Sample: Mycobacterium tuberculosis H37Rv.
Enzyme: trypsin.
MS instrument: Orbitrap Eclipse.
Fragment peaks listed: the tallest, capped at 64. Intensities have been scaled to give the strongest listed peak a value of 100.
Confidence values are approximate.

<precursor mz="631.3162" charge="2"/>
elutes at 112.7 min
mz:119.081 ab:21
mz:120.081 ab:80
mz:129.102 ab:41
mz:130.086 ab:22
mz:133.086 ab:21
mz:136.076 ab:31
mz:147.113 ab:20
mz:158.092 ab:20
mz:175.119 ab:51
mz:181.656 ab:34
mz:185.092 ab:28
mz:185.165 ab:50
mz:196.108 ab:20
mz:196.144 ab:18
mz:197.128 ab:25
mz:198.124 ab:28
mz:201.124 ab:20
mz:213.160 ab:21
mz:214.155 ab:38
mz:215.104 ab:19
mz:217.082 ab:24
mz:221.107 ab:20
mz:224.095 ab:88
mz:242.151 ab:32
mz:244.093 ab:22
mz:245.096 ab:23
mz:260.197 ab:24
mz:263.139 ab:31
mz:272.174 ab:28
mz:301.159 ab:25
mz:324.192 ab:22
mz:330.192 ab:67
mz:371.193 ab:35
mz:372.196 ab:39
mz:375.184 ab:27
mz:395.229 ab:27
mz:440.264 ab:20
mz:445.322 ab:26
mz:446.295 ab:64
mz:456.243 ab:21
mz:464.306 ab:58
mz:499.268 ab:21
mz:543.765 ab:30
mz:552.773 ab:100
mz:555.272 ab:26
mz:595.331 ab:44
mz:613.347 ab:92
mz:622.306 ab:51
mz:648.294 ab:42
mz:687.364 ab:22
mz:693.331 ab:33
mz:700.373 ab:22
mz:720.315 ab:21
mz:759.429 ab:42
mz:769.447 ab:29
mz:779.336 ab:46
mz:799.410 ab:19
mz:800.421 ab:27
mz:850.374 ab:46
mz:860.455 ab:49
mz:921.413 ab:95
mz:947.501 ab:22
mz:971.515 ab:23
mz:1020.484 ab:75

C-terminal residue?
That is arginine (R).

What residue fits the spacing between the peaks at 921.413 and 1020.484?
Delta = 99.071; match: valine (V) (residue mass 99.068).

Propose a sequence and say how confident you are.
QLVAAMGADTER [secure]

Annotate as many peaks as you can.
175.119  y1
648.294  y6
779.336  y7
850.374  y8
921.413  y9
1020.484  y10
242.151  b2
158.092  y1-NH3
324.192  b3-NH3
395.229  b4-NH3
214.155  a2
622.306  precursor-H2O++
244.093  internal GAD

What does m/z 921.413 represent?
Peak m/z 921.413 -> y9: the last 9 residues (AAMGADTER), charge 1+.

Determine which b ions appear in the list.
b2.

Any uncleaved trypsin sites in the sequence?
Missed sites: 0.